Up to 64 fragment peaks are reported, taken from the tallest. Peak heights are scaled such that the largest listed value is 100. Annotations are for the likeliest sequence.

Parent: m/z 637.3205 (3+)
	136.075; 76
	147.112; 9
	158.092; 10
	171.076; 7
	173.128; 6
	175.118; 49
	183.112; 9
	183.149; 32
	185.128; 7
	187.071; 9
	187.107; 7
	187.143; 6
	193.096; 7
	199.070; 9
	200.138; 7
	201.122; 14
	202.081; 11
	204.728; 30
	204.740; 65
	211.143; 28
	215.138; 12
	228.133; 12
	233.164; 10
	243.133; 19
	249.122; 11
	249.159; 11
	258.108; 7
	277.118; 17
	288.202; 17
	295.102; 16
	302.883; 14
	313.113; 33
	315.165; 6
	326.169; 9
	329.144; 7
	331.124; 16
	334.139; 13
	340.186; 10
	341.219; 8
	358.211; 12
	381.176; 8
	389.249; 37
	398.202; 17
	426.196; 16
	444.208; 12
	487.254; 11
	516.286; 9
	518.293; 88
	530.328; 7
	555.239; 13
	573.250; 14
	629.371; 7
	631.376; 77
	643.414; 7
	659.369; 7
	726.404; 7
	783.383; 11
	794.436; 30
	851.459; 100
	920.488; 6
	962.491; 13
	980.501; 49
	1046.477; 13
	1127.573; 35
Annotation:
  136.075 Imm-Y
  158.092 y1-NH3
  175.118 y1
  183.149 PL-CO internal
  187.071 EG internal
  187.143 TL-CO internal
  199.070 b2-H2O
  200.138 NL-CO internal
  202.081 SN internal
  211.143 PL internal
  215.138 TL internal
  228.133 NL internal
  243.133 LE internal
  249.122 FE-CO internal
  277.118 FE internal
  288.202 y2
  313.113 b3-H2O
  315.165 SNL internal
  331.124 b3
  334.139 FEG internal
  340.186 LEP internal
  358.211 PLF internal
  389.249 y3
  426.196 b4-H2O
  444.208 b4
  487.254 EPLF internal
  518.293 y4
  555.239 b5-H2O
  573.250 b5
  631.376 y5
  783.383 b7
  794.436 y6
  851.459 y7
  962.491 y8-H2O
  980.501 y8
  1127.573 y9
Proposed peptides:
1. ESNLEPLFEGYIETLR | 0.99
Theoretical neutral mass: 1908.9469 Da | Precursor mass error: -3.8 ppm | Bond coverage: 12 of 15 | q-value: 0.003

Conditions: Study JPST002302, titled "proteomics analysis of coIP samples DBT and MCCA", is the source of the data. The origin of the sample is Mus musculus. Sample details: genotype: wild type; treatment: anti-MCCA antibody pull-down. Digested with trypsin. Fragmentation by HCD; spectra measured on Q Exactive.